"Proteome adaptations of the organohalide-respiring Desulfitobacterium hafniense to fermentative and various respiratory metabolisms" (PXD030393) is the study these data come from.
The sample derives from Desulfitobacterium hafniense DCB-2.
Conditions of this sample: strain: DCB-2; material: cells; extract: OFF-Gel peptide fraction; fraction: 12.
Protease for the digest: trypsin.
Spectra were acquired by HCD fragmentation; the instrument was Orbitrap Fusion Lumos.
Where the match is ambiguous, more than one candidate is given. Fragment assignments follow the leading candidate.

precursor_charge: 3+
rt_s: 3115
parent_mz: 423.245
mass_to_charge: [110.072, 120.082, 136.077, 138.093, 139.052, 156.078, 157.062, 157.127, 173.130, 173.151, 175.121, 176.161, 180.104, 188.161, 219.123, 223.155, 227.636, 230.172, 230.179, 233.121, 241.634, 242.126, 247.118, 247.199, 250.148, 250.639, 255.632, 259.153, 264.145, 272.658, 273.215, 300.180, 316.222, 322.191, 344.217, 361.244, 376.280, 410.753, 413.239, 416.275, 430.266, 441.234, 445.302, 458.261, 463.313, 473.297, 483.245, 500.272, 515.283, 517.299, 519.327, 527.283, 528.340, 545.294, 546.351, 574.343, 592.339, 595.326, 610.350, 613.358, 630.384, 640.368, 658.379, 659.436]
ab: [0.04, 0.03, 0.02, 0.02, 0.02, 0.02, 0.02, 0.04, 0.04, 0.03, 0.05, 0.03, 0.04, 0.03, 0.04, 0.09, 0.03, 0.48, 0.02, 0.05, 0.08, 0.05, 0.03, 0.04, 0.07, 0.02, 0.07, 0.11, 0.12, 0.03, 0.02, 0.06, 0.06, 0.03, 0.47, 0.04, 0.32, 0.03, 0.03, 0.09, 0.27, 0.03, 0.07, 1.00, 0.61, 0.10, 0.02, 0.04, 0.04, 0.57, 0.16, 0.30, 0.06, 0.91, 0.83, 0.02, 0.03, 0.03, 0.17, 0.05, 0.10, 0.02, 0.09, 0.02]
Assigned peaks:
376.280 y1
463.313 y2
610.350 y3
344.217 b1
458.261 b2
545.294 b3
658.379 b4
445.302 y2-H2O
223.155 y2-H2O(2+)
546.351 y3-CH4SO
592.339 y3-H2O
659.436 y4-CH4SO
441.234 b2-NH3
527.283 b3-H2O
640.368 b4-H2O
316.222 a1
430.266 a2
517.299 a3
630.384 a4
230.172 tag ion
Candidate: (+229.16)-NNSIM(+15.99)SK(+229.16) - 99%
Mods: a TMT 6/10/11-plex tag on the N-terminus, oxidation on M5 and a TMT 6/10/11-plex tag on K7
Elemental formula: C47[13C]8H96N12[15N]2O17S
Theoretical neutral mass: 1266.7008 Da
Intensity explained: 76%
Bonds covered: 6 of 6
Protein: NAD-dependent epimerase/dehydratase (Dhaf_4463, B8FVR4)
Protein positions: 174-180